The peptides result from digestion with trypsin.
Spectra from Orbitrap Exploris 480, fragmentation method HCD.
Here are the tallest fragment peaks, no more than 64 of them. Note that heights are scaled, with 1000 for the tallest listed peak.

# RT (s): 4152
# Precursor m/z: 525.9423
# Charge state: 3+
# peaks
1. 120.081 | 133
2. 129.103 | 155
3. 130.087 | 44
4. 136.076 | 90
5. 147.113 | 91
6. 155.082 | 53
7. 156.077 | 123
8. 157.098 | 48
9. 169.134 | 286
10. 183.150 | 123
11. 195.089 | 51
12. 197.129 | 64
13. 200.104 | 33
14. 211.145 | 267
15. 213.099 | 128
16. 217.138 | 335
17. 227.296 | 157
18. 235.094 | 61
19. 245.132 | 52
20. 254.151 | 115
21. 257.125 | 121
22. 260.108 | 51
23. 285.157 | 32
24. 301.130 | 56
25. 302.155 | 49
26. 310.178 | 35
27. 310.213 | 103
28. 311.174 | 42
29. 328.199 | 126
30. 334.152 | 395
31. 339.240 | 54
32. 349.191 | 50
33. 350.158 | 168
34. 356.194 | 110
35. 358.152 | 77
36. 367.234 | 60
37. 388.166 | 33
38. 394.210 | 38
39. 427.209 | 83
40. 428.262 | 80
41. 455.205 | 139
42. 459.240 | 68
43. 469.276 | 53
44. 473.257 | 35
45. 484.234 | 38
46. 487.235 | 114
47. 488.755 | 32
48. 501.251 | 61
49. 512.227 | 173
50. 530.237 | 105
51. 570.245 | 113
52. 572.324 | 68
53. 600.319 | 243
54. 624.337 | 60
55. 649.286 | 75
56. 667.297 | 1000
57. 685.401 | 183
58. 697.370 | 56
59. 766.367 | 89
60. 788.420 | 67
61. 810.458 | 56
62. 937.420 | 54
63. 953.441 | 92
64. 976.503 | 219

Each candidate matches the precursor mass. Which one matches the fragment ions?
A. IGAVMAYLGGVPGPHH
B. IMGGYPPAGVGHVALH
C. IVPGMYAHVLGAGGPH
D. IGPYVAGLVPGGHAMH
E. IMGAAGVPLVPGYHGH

Answer: E, IMGAAGVPLVPGYHGH. b and y ions with a match: 1 for A, 3 for B, 3 for C, 2 for D and 15 for E.

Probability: 99%
Fragment assignments:
* 156.08 = y1
* 213.10 = y2
* 350.16 = y3
* 570.25 = y5
* 667.30 = y6
* 334.15 = y6^2
* 766.37 = y7
* 976.50 = y9
* 488.76 = y9^2
* 245.13 = b2
* 302.16 = b3
* 501.25 = b6
* 600.32 = b7
* 697.37 = b8
* 810.46 = b9
* 195.09 = y2-H2O
* 217.14 = a2
* 473.26 = a6
* 572.32 = a7
* 129.10 = internal-GV-CO
* 155.08 = internal-PG
* 157.10 = internal-GV
* 169.13 = internal-VP-CO
* 183.15 = internal-PL-CO
* 197.13 = internal-VP
* 200.10 = internal-GAA
* 211.15 = internal-PL
* 254.15 = internal-GVP
* 257.13 = internal-GAAG
* 260.11 = internal-MGA
* 301.13 = internal-YH
* 310.21 = internal-VPL
* 358.15 = internal-GYH
* 367.23 = internal-GVPL
* 455.21 = internal-PGYH
* 512.23 = internal-PGYHG
* 136.08 = immonium Y